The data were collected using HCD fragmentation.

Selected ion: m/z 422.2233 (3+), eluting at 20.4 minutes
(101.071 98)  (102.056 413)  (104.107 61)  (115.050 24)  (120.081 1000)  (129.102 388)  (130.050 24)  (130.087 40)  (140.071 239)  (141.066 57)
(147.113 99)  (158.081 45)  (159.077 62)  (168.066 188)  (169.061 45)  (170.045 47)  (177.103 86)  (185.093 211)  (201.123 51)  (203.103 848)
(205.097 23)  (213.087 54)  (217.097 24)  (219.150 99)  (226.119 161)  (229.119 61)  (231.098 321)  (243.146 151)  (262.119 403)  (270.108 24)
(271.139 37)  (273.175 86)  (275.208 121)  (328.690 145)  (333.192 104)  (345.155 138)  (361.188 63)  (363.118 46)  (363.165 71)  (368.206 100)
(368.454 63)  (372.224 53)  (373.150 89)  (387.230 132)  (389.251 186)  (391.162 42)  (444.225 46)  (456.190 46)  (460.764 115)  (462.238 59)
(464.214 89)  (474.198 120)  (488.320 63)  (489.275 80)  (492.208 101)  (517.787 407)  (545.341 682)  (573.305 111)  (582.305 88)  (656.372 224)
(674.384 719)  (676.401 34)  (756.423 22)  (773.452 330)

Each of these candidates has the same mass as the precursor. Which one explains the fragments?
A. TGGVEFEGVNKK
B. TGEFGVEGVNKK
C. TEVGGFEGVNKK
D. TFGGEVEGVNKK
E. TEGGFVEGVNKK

Best fit: E
The matched b and y ions number 9 for A, 13 for B, 10 for C, 12 for D and 15 for E.

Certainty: 99%
Peak assignments: 102.056 [imm. E], 115.050 [int GG], 120.081 [imm. F], 129.102 [y1-H2O], 130.087 [y1-NH3], 147.113 [y1], 177.103 [int GF-CO], 201.123 [int VE-CO], 203.103 [a2], 205.097 [int GF], 213.087 [b2-H2O], 229.119 [int VE], 231.098 [b2], 243.146 [int NK], 262.119 [int GGF], 270.108 [b3-H2O], 271.139 [int GVN], 273.175 [y5++], 275.208 [y2], 328.690 [y6-H2O++], 361.188 [int GGFV], 372.224 [y3-NH3], 387.230 [y7++], 389.251 [y3], 391.162 [int EGGF], 460.764 [y8++], 464.214 [a5], 474.198 [b5-H2O], 488.320 [y4], 489.275 [y9++], 492.208 [b5], 517.787 [y10++], 545.341 [y5], 573.305 [y11-H2O++], 582.305 [y11++], 656.372 [y6-H2O], 674.384 [y6], 756.423 [y7-NH3], 773.452 [y7]